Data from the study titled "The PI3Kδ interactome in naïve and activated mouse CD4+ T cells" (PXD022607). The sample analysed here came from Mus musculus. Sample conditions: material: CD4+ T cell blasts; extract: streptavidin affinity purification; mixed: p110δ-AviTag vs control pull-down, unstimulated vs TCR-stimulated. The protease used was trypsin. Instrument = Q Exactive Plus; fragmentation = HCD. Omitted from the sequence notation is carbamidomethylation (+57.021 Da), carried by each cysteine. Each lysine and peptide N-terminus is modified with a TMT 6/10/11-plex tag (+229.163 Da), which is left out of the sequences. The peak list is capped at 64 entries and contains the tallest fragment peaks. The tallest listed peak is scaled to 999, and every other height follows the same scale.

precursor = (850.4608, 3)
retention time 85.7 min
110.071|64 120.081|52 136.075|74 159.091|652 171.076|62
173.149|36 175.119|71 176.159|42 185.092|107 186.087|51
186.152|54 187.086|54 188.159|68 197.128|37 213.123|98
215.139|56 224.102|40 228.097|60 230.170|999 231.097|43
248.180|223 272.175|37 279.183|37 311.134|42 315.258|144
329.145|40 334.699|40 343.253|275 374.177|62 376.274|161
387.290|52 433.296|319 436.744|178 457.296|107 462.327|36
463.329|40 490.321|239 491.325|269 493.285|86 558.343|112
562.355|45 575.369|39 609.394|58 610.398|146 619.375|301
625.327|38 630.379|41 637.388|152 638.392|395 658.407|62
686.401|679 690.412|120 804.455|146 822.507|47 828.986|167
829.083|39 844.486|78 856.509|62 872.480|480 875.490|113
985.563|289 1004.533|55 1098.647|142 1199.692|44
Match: none found
Neutral mass: 2548.361 Da